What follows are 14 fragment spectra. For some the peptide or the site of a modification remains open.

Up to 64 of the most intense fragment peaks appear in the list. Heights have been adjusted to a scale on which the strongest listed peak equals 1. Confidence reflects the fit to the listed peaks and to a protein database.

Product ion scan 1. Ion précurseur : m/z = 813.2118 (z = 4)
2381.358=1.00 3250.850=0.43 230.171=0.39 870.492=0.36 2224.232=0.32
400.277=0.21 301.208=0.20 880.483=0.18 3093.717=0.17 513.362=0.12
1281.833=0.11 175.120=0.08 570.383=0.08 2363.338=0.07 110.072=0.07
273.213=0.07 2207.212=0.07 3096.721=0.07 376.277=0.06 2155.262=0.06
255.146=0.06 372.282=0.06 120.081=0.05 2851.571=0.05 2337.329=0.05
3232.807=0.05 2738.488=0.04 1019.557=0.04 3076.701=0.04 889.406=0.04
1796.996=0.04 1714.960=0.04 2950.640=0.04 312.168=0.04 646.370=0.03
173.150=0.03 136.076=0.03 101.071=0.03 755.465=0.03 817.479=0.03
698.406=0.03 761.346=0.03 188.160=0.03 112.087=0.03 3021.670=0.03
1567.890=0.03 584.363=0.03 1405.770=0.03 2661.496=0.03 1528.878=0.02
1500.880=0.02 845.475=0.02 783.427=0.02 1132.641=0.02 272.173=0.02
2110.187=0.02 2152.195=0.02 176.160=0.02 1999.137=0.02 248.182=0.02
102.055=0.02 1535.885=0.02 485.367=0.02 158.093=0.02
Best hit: [TMT6plex]-AVLGANDPEK[TMT6plex]NFLTTAIRPHGIFGPR
Confidence in the match: 0.99
Theoretical neutral mass: 3248.8188 Da; Explained intensity: 46%; Protein: Sterol-4-alpha-carboxylate 3-dehydrogenase, decarboxylating (NSDHL, Q15738); Protein's organism: Homo sapiens; Precursor neutral mass: 3248.818 Da; Order taken from the database: A5-N6, P8-K10, L13-R18, I22-G24
Ion assignments: 230.171 whole tag, 870.492 b7, 400.277 b2, 301.208 b1, 880.483 y8, 513.362 b3, 175.120 y1, 570.383 b4, 2363.338 y19-NH3, 110.072 imm(H), 273.213 a1, 255.146 y2-NH3, 372.282 a2, 120.081 imm(F), 1019.557 y9-NH3, 1796.996 y16, 1714.960 b12, 312.168 y3-NH3, 646.370 y6, 755.465 b6, 698.406 PEK[TMT6plex]N internal, 112.087 imm(R-NH3), 1567.890 b11, 584.363 PEK[TMT6plex] internal, 1405.770 y13-NH3, 2661.496 b21, 845.475 PEK[TMT6plex]NF internal, 783.427 y7, 1132.641 y10-NH3, 272.173 y2, 102.055 imm(E), 1535.885 y14, 485.367 a3, 158.093 y1-NH3

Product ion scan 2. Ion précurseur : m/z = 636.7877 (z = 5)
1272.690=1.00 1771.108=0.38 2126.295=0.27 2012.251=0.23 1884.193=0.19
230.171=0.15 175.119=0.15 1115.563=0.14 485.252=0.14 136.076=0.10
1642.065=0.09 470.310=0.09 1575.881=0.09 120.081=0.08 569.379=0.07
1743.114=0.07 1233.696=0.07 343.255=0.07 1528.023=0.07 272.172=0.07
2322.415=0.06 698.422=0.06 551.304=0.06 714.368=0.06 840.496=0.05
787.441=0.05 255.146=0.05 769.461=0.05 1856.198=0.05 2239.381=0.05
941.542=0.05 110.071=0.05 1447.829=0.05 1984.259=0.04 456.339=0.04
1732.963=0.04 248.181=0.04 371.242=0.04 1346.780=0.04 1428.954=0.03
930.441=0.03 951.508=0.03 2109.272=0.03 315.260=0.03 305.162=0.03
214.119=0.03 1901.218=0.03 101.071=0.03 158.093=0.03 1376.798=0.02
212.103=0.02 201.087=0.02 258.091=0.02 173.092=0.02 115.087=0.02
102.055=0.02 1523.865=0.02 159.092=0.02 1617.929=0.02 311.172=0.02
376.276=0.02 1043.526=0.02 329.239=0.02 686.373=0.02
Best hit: [TMT6plex]-VIGK[TMT6plex]GGK[TMT6plex]TVNELQNLTAAEVVVPR
Confidence in the match: 0.99
Theoretical neutral mass: 3178.9010 Da; Explained intensity: 51%; Protein: Insulin-like growth factor 2 mRNA-binding protein 1 (IGF2BP1, Q9NZI8); Protein's organism: Homo sapiens; Precursor neutral mass: 3178.902 Da; Order taken from the database: I2-T8
Ion assignments: 1771.108 b11, 2126.295 b14, 2012.251 b13, 1884.193 b12, 230.171 whole tag, 175.119 y1, 1642.065 b10, 470.310 y4, 569.379 y5, 1743.114 a11, 1528.023 b9, 272.172 y2, 2322.415 b16-H2O, 698.422 y6, 840.496 y8, 255.146 y2-NH3, 769.461 y7, 1856.198 a12, 2239.381 b15, 941.542 y9, 1984.259 a13, 371.242 y3, 1428.954 b8, 2109.272 b14-NH3, 214.119 VN internal, 101.071 imm(Q), 158.093 y1-NH3, 201.087 AE internal, 173.092 TA internal, 102.055 imm(E), 329.239 b1

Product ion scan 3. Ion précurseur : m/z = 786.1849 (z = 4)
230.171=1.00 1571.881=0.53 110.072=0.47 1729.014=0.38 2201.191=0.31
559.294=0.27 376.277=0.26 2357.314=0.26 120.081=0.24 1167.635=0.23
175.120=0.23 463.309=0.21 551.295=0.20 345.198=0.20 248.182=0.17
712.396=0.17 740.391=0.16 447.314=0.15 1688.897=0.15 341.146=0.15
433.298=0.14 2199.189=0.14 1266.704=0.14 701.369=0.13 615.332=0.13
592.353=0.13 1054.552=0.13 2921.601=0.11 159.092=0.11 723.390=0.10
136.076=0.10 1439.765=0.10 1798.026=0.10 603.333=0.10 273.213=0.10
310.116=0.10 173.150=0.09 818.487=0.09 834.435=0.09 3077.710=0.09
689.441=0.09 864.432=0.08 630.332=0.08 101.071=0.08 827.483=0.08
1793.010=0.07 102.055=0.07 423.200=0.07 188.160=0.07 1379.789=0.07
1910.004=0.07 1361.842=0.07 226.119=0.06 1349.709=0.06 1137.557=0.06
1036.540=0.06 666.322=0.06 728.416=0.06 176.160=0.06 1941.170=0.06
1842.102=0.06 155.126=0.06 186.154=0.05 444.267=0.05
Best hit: [TMT6plex]-ASM[Oxidation]IDK[TMT6plex]AK[TMT6plex]EDIVTEQIDFSAAR
Confidence in the match: 0.60
Precursor neutral mass: 3140.710 Da
Ion assignments: 230.171 whole tag, 1729.014 b10-CH4SO, 120.081 imm(F), 175.120 y1, 551.295 y5, 273.213 a1, 101.071 imm(Q), 1793.010 b10, 102.055 imm(E), 1349.709 y12, 1137.557 y10, 666.322 y6, 1941.170 b12-CH4SO, 1842.102 b11-CH4SO

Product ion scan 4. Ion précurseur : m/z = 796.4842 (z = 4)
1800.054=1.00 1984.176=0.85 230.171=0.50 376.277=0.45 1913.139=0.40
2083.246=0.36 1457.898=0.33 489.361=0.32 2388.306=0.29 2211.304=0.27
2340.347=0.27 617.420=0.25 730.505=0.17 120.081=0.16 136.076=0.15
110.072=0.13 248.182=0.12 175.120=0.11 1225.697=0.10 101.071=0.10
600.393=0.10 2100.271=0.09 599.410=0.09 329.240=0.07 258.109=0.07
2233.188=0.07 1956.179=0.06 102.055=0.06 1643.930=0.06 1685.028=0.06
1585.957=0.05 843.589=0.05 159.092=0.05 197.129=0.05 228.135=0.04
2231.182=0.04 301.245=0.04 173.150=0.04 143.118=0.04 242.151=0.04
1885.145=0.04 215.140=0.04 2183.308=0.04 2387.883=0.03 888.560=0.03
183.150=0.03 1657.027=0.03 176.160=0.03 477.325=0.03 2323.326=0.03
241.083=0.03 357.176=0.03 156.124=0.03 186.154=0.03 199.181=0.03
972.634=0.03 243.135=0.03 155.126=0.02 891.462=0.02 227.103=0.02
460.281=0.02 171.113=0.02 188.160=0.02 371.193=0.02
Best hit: [TMT6plex]-TEK[TMT6plex]APK[TMT6plex]DQVDIAVQELLQLK[TMT6plex]
Confidence in the match: 0.99
Theoretical neutral mass: 3181.9097 Da; Explained intensity: 75%; Protein: Bifunctional glutamate/proline--tRNA ligase (EPRS1, P07814); Protein's organism: Homo sapiens; Precursor neutral mass: 3181.908 Da; Order taken from the database: T1-A4, P5-D7
Ion assignments: 1800.054 b10, 1984.176 b12, 230.171 whole tag, 376.277 y1, 1913.139 b11, 2083.246 b13, 1457.898 b7, 489.361 y2, 2211.304 b14, 2340.347 b15, 617.420 y3, 730.505 y4, 101.071 imm(Q), 599.410 y3-H2O, 258.109 QE internal, 1956.179 a12, 102.055 imm(E), 1685.028 b9, 1585.957 b8, 843.589 y5, 228.135 QV internal, 143.118 AV-CO internal, 242.151 LQ internal, 1885.145 a11, 215.140 EL-CO internal, 2183.308 a14, 888.560 b4, 1657.027 a9, 2323.326 b15-NH3, 357.176 VQE internal, 972.634 y6, 243.135 EL internal, 171.113 AV internal, 371.193 QEL internal

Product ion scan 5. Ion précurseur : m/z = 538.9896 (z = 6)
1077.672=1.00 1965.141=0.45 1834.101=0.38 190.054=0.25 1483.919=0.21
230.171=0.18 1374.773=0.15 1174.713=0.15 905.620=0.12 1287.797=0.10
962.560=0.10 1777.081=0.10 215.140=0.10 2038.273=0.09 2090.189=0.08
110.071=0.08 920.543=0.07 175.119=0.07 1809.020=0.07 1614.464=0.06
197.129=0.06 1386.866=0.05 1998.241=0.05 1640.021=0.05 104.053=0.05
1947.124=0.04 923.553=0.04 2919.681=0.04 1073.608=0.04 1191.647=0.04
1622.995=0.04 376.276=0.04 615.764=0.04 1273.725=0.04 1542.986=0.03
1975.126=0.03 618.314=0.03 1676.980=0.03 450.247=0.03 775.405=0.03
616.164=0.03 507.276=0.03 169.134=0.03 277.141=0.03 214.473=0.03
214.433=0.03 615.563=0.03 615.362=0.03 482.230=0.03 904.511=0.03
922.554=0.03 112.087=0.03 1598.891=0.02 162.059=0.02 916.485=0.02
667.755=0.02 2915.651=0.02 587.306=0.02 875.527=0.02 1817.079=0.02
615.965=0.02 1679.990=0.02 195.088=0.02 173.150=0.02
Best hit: [TMT6plex]-C[Carbamidomethyl]IDSK[TMT6plex]EPIERPEEK[TMT6plex]PK[TMT6plex]K[TMT6plex]
Confidence in the match: 0.90
Theoretical neutral mass: 3227.8926 Da; Explained intensity: 9%; Protein: Protein PRRC2C (PRRC2C, Q9Y520); Protein's organism: Homo sapiens; Precursor neutral mass: 3227.894 Da; Order taken from the database: C1-D3, S4-E6, P7-R10, P11-K16
Ion assignments: 230.171 whole tag, 2038.273 y11, 1191.647 b6, 376.276 y1, 1542.986 y7, 618.314 b3, 112.087 imm(R-NH3)

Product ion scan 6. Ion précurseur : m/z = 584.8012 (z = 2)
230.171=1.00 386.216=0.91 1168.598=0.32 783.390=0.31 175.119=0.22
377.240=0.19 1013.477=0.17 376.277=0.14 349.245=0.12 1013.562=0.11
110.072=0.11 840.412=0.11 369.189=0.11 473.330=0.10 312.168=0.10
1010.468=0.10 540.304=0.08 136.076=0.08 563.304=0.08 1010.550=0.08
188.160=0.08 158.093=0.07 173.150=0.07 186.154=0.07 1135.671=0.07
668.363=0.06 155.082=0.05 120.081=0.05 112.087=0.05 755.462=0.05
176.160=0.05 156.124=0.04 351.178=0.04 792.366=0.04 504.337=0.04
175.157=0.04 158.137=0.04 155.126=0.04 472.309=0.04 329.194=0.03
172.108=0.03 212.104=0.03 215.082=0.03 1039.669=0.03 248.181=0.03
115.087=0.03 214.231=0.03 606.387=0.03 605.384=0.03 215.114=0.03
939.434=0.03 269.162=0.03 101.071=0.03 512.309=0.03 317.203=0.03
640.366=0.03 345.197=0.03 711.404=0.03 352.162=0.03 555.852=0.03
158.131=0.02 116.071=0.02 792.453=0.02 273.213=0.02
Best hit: [TMT6plex]-FYQDGPGR
Confidence in the match: 0.99
Theoretical neutral mass: 1167.5876 Da; Explained intensity: 66%; Protein: Atypical kinase COQ8B, mitochondrial (COQ8B, Q96D53); Protein's organism: Homo sapiens; Precursor neutral mass: 1167.588 Da; Order taken from the database: P6-G7
Ion assignments: 230.171 whole tag, 386.216 y4, 1168.598 prec, 783.390 b4, 175.119 y1, 377.240 b1, 349.245 a1, 840.412 b5, 369.189 y4-NH3, 312.168 y3-NH3, 540.304 b2, 136.076 imm(Y), 158.093 y1-NH3, 668.363 b3, 155.082 GP internal, 120.081 imm(F), 112.087 imm(R-NH3), 792.366 y7, 329.194 y3, 212.104 GPG internal, 215.114 y2-NH3, 101.071 imm(Q), 512.309 a2, 640.366 a3

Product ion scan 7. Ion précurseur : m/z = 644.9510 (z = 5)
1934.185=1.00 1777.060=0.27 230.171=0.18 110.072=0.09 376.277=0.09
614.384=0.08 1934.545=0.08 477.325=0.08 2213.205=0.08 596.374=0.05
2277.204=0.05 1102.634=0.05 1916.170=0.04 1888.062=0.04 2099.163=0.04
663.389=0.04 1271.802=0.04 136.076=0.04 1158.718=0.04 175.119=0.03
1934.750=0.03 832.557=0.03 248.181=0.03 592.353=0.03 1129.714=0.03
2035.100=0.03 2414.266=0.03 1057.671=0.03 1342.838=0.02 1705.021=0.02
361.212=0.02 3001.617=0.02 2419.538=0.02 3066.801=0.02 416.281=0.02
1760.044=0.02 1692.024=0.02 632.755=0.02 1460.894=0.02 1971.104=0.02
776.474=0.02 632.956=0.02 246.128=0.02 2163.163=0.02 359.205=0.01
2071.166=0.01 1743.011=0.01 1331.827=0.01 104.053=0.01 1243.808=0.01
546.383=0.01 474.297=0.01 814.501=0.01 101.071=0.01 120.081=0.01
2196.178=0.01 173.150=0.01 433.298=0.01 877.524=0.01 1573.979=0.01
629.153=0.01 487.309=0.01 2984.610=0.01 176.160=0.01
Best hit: [TMT6plex]-K[TMT6plex]LLEGEESRLESGMQNM[Oxidation]SIHTK[TMT6plex]
Confidence in the match: 0.35
Other contenders: [TMT6plex]-K[TMT6plex]LLEGEESRLESGM[Oxidation]QNMSIHTK[TMT6plex], probability 0.25
Localization is not certain.
Precursor neutral mass: 3219.719 Da
Ion assignments, taking the likeliest candidate: 230.171 whole tag, 110.072 imm(H), 376.277 y1, 614.384 y3, 477.325 y2, 596.374 y3-H2O, 1743.011 b11, 104.053 imm(M), 814.501 y5, 101.071 imm(Q)

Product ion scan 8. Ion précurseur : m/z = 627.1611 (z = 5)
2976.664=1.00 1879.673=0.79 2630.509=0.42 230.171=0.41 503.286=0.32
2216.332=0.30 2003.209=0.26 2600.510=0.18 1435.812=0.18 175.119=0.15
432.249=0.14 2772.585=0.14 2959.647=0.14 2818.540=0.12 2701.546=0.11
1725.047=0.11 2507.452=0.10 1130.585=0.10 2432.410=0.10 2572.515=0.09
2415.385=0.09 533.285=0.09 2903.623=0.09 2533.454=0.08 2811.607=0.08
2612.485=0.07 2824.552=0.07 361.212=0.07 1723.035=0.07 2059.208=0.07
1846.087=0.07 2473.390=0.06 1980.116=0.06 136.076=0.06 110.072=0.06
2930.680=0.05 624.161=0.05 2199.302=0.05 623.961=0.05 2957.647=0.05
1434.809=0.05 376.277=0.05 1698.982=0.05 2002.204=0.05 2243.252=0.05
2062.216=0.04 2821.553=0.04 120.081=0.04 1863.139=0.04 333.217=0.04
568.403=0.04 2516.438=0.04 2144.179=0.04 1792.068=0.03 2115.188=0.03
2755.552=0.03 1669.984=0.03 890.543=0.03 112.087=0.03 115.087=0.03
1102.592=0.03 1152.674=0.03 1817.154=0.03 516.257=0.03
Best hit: [TMT6plex]-MAAPTSEGRPLK[TMT6plex]PGQYVK[TMT6plex]PNFR
Confidence in the match: 0.90
Theoretical neutral mass: 3130.7682 Da; Explained intensity: 25%; Protein: Protein Daple (CCDC88C, Q9P219); Protein's organism: Homo sapiens; Precursor neutral mass: 3130.769 Da; Order taken from the database: P4-R9, P10-L11, P13-Q15, Y16-V17, P19-F21
Ion assignments: 230.171 whole tag, 503.286 b3, 175.119 y1, 432.249 b2, 1130.585 b9, 533.285 y4, 2612.485 y19-NH3, 361.212 b1, 1980.116 b15, 136.076 imm(Y), 2957.647 b21, 1434.809 y10, 2002.204 y13, 120.081 imm(F), 333.217 a1, 1792.068 y11, 890.543 y5, 112.087 imm(R-NH3), 1102.592 a9, 1152.674 y7, 516.257 y4-NH3

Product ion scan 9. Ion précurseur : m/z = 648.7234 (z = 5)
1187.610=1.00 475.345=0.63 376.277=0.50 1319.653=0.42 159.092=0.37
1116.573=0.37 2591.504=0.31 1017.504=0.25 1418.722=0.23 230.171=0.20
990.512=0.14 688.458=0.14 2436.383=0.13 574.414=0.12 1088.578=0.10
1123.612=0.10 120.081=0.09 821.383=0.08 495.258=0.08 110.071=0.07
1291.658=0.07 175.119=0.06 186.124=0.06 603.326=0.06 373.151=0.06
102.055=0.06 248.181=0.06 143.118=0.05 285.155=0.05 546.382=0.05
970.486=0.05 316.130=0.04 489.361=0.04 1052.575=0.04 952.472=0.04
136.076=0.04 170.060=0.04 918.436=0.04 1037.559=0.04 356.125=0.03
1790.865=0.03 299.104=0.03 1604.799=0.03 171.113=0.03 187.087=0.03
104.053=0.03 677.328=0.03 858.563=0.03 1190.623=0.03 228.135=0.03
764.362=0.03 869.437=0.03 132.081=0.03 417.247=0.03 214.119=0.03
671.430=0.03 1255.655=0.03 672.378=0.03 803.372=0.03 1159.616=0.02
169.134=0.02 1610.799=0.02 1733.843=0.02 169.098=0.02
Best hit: [TMT6plex]-FSFSGNTLVSSSADPEGHFETPIWIER
Confidence in the match: 0.90
Theoretical neutral mass: 3238.5774 Da; Explained intensity: 16%; Protein: Neutral alpha-glucosidase AB (GANAB, Q14697); Protein's organism: Homo sapiens; Precursor neutral mass: 3238.581 Da; Order taken from the database: F1-N6, L8-D14, P15-H18, F19-I23, I25-E26
Ion assignments: 159.092 imm(W), 230.171 whole tag, 120.081 imm(F), 110.071 imm(H), 175.119 y1, 603.326 y4, 102.055 imm(E), 970.486 b7, 952.472 b7-H2O, 1190.623 y9, 869.437 b6, 417.247 y3, 1610.799 y13

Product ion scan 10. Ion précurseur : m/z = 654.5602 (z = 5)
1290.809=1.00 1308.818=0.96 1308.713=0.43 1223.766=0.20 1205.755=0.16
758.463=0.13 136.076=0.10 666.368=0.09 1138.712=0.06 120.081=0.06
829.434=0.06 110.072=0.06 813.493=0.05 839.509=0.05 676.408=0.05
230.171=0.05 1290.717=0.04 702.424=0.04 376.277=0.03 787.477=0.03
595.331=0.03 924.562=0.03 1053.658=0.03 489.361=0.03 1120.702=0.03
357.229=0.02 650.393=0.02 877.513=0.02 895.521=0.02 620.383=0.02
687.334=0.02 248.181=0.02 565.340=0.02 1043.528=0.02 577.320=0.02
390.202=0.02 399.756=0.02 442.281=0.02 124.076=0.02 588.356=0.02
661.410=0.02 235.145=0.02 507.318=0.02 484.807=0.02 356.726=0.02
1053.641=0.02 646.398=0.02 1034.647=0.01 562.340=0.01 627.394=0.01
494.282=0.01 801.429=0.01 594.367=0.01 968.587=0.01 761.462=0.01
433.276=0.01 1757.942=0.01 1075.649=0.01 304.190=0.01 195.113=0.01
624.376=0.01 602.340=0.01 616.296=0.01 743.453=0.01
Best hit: [TMT6plex]-TYTAYVDLEK[TMT6plex]DFAAEVVHPGDLK[TMT6plex]
Confidence in the match: 0.99
Theoretical neutral mass: 3267.7636 Da; Explained intensity: 17%; Protein: Tyrosine--tRNA ligase, cytoplasmic (YARS1, P54577); Protein's organism: Homo sapiens; Precursor neutral mass: 3267.765 Da; Order taken from the database: T1-Y2, V6-D7, L8-D11, F12-V17, G20-D21
Ion assignments: 758.463 y5, 136.076 imm(Y), 666.368 b4, 120.081 imm(F), 829.434 b5, 110.072 imm(H), 230.171 whole tag, 376.277 y1, 595.331 b3, 489.361 y2, 877.513 y6-H2O, 895.521 y6, 1043.528 b7, 577.320 b3-H2O, 661.410 y4, 494.282 b2, 1757.942 b11, 1075.649 y8-H2O

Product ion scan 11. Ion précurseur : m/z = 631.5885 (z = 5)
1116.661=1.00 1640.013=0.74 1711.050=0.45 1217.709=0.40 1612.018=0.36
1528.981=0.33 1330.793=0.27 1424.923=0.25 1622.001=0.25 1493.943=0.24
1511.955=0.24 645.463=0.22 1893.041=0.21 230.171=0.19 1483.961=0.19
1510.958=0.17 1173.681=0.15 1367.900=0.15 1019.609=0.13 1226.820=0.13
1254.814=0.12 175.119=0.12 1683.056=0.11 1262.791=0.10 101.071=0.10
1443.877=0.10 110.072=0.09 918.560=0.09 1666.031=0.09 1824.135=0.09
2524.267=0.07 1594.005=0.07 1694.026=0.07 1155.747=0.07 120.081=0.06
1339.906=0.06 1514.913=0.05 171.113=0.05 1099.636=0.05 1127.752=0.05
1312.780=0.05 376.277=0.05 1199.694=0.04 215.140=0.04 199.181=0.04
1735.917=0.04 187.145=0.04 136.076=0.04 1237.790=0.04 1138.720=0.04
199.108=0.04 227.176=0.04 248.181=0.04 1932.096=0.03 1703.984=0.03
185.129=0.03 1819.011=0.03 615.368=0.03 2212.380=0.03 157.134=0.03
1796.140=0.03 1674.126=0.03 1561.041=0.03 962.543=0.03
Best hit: [TMT6plex]-AK[TMT6plex]RPLMVLGSQALLTPTSADK[TMT6plex]LR
Confidence in the match: 0.99
Theoretical neutral mass: 3152.9040 Da; Explained intensity: 79%; Protein: 2-hydroxyacyl-CoA lyase 2 (ILVBL, A1L0T0); Protein's organism: Homo sapiens; Precursor neutral mass: 3152.906 Da; Order taken from the database: A1-M6, S18-D20, K21-L22
Ion assignments: 1116.661 y8, 1640.013 b11, 1711.050 b12, 1217.709 y9, 1612.018 a11, 1330.793 y10, 1424.923 b9, 1622.001 b11-H2O, 1493.943 b10-H2O, 1511.955 b10, 645.463 y3, 230.171 whole tag, 1483.961 a10, 1367.900 b8, 1019.609 y7, 1226.820 a7, 1254.814 b7, 175.119 y1, 1683.056 a12, 101.071 imm(Q), 1443.877 y11, 918.560 y6, 1824.135 b13, 1694.026 b12-NH3, 1155.747 b6, 1339.906 a8, 1514.913 y12, 171.113 LG internal, 1099.636 y8-NH3, 1127.752 a6, 1312.780 y10-H2O, 1199.694 y9-H2O, 215.140 LT internal, 199.181 LL-CO internal, 187.145 LT-CO internal, 1237.790 b7-NH3, 1138.720 b6-NH3, 199.108 TP internal, 227.176 LL internal, 185.129 AL internal, 157.134 AL-CO internal, 1796.140 a13

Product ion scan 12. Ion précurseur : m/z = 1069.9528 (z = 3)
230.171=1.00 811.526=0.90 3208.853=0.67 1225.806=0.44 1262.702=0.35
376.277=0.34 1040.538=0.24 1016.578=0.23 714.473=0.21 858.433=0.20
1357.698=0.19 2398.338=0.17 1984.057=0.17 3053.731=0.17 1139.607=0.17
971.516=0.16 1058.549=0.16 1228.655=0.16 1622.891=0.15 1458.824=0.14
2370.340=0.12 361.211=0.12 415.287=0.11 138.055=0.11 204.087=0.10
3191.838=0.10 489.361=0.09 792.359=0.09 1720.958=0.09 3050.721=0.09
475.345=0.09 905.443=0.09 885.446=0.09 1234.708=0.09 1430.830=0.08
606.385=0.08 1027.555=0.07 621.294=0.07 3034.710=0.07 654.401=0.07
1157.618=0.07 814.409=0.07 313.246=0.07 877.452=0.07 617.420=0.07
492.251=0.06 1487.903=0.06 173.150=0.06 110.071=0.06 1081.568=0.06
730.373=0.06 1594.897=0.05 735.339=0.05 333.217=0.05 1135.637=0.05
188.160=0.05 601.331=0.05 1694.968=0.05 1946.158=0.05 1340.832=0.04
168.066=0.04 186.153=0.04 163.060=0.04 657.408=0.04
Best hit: [TMT6plex]-MMENGIK[TMT6plex]PVYVFDGK[TMT6plex]PPQLK[TMT6plex]
Confidence in the match: 0.99
Theoretical neutral mass: 3206.8371 Da; Explained intensity: 49%; Protein: Flap endonuclease 1 (FEN1, P39748); Protein's organism: Homo sapiens; Precursor neutral mass: 3206.837 Da; Order taken from the database: P8-V9, Y10-V11, G14-K15
Ion assignments: 230.171 whole tag, 811.526 y5, 1225.806 y7, 1262.702 b7, 376.277 y1, 714.473 y4, 1458.824 b9, 361.211 b1, 489.361 y2, 792.359 b5, 1720.958 b11, 905.443 b6, 1234.708 a7, 1430.830 a9, 621.294 b3, 877.452 a6, 617.420 y3, 492.251 b2, 1487.903 y9, 735.339 b4, 333.217 a1, 1946.158 y13, 1340.832 y8

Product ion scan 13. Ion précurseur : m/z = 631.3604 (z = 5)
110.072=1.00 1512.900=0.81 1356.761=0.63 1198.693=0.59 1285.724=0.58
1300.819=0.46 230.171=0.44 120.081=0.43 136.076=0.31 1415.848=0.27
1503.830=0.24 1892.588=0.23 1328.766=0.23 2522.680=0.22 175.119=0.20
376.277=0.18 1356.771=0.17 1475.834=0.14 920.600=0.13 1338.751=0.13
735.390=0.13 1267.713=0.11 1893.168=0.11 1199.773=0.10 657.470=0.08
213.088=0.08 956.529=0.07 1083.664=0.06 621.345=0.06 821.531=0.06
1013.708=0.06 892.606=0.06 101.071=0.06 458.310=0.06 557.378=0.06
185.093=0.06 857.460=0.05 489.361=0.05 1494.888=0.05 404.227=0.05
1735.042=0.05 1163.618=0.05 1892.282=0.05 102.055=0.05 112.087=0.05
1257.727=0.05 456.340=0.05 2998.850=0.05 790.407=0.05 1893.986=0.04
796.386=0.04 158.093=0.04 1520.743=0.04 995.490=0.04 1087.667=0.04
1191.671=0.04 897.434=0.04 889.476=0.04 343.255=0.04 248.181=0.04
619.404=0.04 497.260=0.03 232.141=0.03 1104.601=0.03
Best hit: [TMT6plex]-AK[TMT6plex]YVYDSAFHPDTGEK[TMT6plex]VVLIGR
Confidence in the match: 0.99
Theoretical neutral mass: 3151.7639 Da; Explained intensity: 78%; Protein: Sideroflexin-3 (SFXN3, Q9BWM7); Protein's organism: Homo sapiens; Precursor neutral mass: 3151.766 Da; Order taken from the database: A1-Y3, G14-E15, K16-V17
Ion assignments: 110.072 imm(H), 1512.900 y12, 1356.761 b8, 1198.693 b6, 1285.724 b7, 1300.819 y10, 230.171 whole tag, 120.081 imm(F), 136.076 imm(Y), 1415.848 y11, 1503.830 b9, 1328.766 a8, 175.119 y1, 1475.834 a9, 920.600 b4, 1338.751 b8-H2O, 1267.713 b7-H2O, 1199.773 y9, 213.088 PD internal, 1083.664 b5, 821.531 b3, 1013.708 y7, 892.606 a4, 458.310 y4, 557.378 y5, 185.093 PD-CO internal, 857.460 PDTGEK[TMT6plex] internal, 1494.888 y12-H2O, 102.055 imm(E), 112.087 imm(R-NH3), 1257.727 a7, 158.093 y1-NH3, 232.141 y2

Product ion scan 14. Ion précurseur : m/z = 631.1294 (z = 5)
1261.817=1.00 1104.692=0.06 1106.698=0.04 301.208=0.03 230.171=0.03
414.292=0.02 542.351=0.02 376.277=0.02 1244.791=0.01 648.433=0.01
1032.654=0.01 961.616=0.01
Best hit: [TMT6plex]-TEALMDAQK[TMT6plex]EDFNSK[TMT6plex]HMANQR
Confidence in the match: 0.60
Precursor neutral mass: 3150.611 Da
Ion assignments: 230.171 whole tag

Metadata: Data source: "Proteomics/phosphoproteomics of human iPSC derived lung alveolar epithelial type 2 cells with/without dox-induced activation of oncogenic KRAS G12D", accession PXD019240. This sample is of Homo sapiens origin. Proteins were proteolysed with trypsin. Instrument = Q Exactive HF-X. Where isotope peaks gave a fragment's charge, it was converted to its singly charged m/z.